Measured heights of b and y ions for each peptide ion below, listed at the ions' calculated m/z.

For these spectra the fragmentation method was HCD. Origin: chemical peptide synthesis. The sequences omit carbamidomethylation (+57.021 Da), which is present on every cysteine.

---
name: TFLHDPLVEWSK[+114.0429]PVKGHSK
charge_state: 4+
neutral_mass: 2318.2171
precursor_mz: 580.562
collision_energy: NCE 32
peak_mz: [147.113, 234.145, 249.123, 307.650, 356.177, 371.204, 376.724, 412.719, 423.235, 428.225, 462.253, 497.793, 499.266, 541.309, 556.320, 569.318, 614.293, 631.340, 634.349, 653.346, 655.389, 691.041, 698.870, 711.346, 748.404, 752.441, 824.430, 853.473, 910.986, 923.499, 994.579, 1052.541, 1081.611]
RelativeIntensity: [13, 16, 11, 4, 5, 7, 7, 7, 5, 18, 3, 17, 13, 52, 17, 8, 51, 4, 88, 8, 6, 5, 93, 25, 49, 91, 100, 8, 4, 21, 7, 10, 12]
ion: ["y1+", "y2+", "b2+", "b5++", "b6++", "y3+", "y7++", "b7++", "y10+++", "y4+", "b8++", "y8++", "b4+", "y9++", "y5+", "y14+++", "b5+", "b15+++", "y10++", "y16+++", "y6+", "y17+++", "y11++", "b6+", "y12++", "y7+", "b7+", "y14++", "y15++", "b8+", "y8+", "b9+", "y9+"]

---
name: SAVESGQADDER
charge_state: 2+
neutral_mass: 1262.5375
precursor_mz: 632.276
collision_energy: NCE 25
peak_mz: [159.076, 175.119, 258.145, 304.162, 387.187, 419.188, 439.186, 474.219, 503.707, 531.241, 534.215, 553.241, 588.760, 605.253, 659.299, 730.337, 733.311, 790.333, 845.364, 877.365, 960.391, 1006.407, 1105.476]
RelativeIntensity: [25, 3, 47, 14, 27, 6, 4, 11, 10, 3, 14, 49, 3, 30, 5, 5, 13, 55, 2, 100, 2, 77, 13]
ion: ["b2+", "y1+", "b3+", "y2+", "b4+", "y3+", "y8++", "b5+", "y9++", "b6+", "y4+", "y10++", "y11++", "y5+", "b7+", "b8+", "y6+", "y7+", "b9+", "y8+", "b10+", "y9+", "y10+"]

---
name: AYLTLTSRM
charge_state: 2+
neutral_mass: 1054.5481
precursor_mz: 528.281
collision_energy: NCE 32
peak_mz: [150.058, 235.108, 348.192, 393.191, 449.239, 494.239, 607.323, 708.371, 821.455, 984.518]
RelativeIntensity: [2, 52, 8, 8, 6, 38, 44, 100, 62, 2]
ion: ["y1+", "b2+", "b3+", "y3+", "b4+", "y4+", "y5+", "y6+", "y7+", "y8+"]

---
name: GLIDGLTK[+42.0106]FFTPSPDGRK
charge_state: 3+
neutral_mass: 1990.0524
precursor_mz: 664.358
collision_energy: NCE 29
peak_mz: [147.113, 171.113, 284.197, 286.661, 360.235, 378.704, 399.224, 572.315, 661.349, 711.872, 756.400, 768.414, 796.925, 854.439, 857.448, 910.981, 1004.516, 1151.584, 1321.690]
RelativeIntensity: [2, 17, 10, 2, 10, 9, 3, 11, 4, 23, 35, 3, 39, 100, 14, 50, 17, 13, 3]
ion: ["y1+", "b2+", "b3+", "y5++", "y3+", "y7++", "b4+", "y5+", "y11++", "y12++", "y7+", "y13++", "y14++", "y15++", "y8+", "y16++", "y9+", "y10+", "y11+"]

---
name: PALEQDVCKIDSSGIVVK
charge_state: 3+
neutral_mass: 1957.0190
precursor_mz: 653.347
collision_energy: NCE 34
peak_mz: [147.113, 169.097, 173.128, 246.181, 282.181, 345.250, 411.224, 458.334, 515.355, 523.316, 539.282, 577.797, 602.387, 603.332, 635.311, 654.309, 678.827, 689.419, 710.379, 722.343, 750.854, 753.378, 774.409, 804.446, 807.396, 838.930, 895.472, 913.408, 917.530, 930.990, 1041.503, 1045.625, 1154.587, 1205.656, 1269.614, 1304.724, 1419.751, 1500.700, 1547.810, 1613.784]
RelativeIntensity: [49, 100, 1, 48, 29, 28, 26, 3, 7, 8, 15, 4, 8, 15, 9, 44, 3, 28, 9, 1, 9, 21, 13, 57, 3, 22, 32, 10, 39, 29, 5, 14, 2, 18, 2, 5, 4, 3, 1, 1]
ion: ["y1+", "b2+", "y3++", "y2+", "b3+", "y3+", "b4+", "y4+", "y5+", "y10++", "b5+", "b10++", "y6+", "y11++", "b11++", "b6+", "b12++", "y7+", "y13++", "b13++", "b14++", "b7+", "y14++", "y8+", "b15++", "y15++", "y16++", "b8+", "y9+", "y17++", "b9+", "y10+", "b10+", "y11+", "b11+", "y12+", "y13+", "b14+", "y14+", "b15+"]

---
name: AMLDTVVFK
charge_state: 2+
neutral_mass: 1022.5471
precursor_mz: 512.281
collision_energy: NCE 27
peak_mz: [147.113, 203.085, 294.181, 316.169, 393.250, 411.242, 431.196, 476.762, 492.318, 593.366, 708.393, 821.477, 952.517]
RelativeIntensity: [3, 33, 8, 3, 5, 5, 1, 5, 2, 12, 42, 100, 4]
ion: ["y1+", "b2+", "y2+", "b3+", "y3+", "y7++", "b4+", "y8++", "y4+", "y5+", "y6+", "y7+", "y8+"]

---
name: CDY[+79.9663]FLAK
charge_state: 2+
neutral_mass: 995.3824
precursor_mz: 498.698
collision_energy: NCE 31
peak_mz: [147.113, 218.150, 276.065, 331.234, 478.302, 519.095, 666.163, 721.332, 779.247, 836.359]
RelativeIntensity: [70, 100, 30, 34, 23, 56, 40, 53, 8, 50]
ion: ["y1+", "y2+", "b2+", "y3+", "y4+", "b3+", "b4+", "y5+", "b5+", "y6+"]

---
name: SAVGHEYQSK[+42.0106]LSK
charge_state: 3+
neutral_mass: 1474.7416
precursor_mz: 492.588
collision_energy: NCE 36
peak_mz: [147.113, 159.076, 234.145, 258.145, 302.687, 347.229, 452.225, 517.334, 581.299, 604.366, 609.809, 659.344, 694.862, 732.425, 744.331, 872.390, 895.488, 959.422, 1024.531, 1161.590, 1218.611]
RelativeIntensity: [37, 100, 99, 37, 2, 50, 8, 29, 82, 80, 56, 33, 11, 33, 10, 17, 82, 3, 77, 2, 6]
ion: ["y1+", "b2+", "y2+", "b3+", "y5++", "y3+", "b5+", "y4+", "y9++", "y5+", "y10++", "y11++", "y12++", "y6+", "b7+", "b8+", "y7+", "b9+", "y8+", "y9+", "y10+"]

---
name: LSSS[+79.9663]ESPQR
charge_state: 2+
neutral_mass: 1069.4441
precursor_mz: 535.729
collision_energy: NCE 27
peak_mz: [175.119, 201.123, 400.230, 435.671, 479.187, 487.262, 616.305, 783.303, 870.335, 957.367]
RelativeIntensity: [28, 71, 53, 24, 20, 100, 31, 26, 44, 56]
ion: ["y1+", "b2+", "y3+", "y7++", "y8++", "y4+", "y5+", "y6+", "y7+", "y8+"]